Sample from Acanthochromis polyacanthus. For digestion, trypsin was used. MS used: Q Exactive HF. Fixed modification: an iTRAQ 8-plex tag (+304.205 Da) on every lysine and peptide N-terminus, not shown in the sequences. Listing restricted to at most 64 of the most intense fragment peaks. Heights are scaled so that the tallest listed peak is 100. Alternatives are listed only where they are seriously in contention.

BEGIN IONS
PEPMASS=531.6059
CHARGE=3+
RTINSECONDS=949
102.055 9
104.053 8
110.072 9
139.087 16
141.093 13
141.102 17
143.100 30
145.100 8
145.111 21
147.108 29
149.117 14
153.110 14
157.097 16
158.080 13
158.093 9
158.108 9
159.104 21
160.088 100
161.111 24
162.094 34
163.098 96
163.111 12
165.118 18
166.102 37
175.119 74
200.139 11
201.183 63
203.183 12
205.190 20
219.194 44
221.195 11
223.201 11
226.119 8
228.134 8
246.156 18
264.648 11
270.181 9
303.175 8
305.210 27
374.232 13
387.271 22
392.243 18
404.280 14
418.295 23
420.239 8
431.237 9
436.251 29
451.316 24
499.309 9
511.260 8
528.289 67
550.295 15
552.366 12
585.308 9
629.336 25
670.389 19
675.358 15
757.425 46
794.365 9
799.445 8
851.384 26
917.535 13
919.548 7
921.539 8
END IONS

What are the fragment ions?
y1 +R: 175.119
y2 +Q: 303.175
y3 +Q: 431.237
y4 +P: 528.289
y4^2+: 264.648
y5 +T: 629.336
y7 +GL: 799.445
b1 +M: 436.251
b2 +N: 550.295
b4 +ED: 794.365
b5 +G: 851.384
y1-NH3: 158.093
y4-NH3: 511.260
immonium E: 102.055
immonium M: 104.053
intact tag: 305.210

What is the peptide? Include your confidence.
* MNEDGLTPQQR, high, 99%

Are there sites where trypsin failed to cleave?
Missed cleavages: none.

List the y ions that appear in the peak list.
y1, y2, y3, y4, y5 and y7.